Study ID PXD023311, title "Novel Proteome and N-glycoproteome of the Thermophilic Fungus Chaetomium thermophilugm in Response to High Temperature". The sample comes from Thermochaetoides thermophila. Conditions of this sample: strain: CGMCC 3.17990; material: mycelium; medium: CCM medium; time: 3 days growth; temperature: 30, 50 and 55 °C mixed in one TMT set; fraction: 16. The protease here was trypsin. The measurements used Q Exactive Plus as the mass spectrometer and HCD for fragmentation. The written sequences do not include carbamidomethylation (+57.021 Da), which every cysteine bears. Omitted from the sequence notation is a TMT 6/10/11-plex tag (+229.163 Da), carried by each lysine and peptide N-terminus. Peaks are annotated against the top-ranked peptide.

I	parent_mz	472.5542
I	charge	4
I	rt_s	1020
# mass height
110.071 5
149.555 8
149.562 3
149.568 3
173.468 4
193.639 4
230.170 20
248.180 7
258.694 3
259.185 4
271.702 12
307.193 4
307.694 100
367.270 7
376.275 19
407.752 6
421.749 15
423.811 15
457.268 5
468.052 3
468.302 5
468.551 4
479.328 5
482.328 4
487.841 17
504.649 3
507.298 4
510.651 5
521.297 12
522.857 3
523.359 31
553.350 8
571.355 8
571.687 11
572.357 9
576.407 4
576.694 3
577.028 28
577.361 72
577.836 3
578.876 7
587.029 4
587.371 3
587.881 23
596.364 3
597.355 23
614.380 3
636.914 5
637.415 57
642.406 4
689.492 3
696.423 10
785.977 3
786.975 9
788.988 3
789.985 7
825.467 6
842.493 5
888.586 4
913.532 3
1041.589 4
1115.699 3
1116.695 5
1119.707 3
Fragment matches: 193.639 = b1^2; 230.170 = tag ion; 307.694 = b3^2; 367.270 = y2^2; 376.275 = y1; 421.749 = b5^2; 423.811 = y3^2; 457.268 = b6^2; 468.052 = p-H2O^4; 468.302 = p-NH3^4; 468.551 = p-NH3^4 iso1; 479.328 = y4-NH3^2; 482.328 = b2-NH3; 487.841 = y4^2; 504.649 = b9^3; 521.297 = b7^2; 523.359 = y5^2; 577.836 = b8^2; 578.876 = y6-H2O^2; 587.881 = y6^2; 597.355 = b3-NH3; 614.380 = b3; 637.415 = y7^2; 696.423 = b4-NH3; 825.467 = b5-NH3; 842.493 = b5; 913.532 = b6; 1041.589 = b7
Proposed peptide: RLDVEAQLKK [0.99]
Molecular formula: C76[13C]12H154N19[15N]3O22
Precursor mass error: -2.4 ppm
Intensity explained: 60%
Bonds covered: 8 of 9
From protein: Acetyltransferase-like protein (CTHT_0049340, G0SB91)
Location: 208-217
Taxon: Chaetomium thermophilum
Order not fixed by the main ion series: L2-D3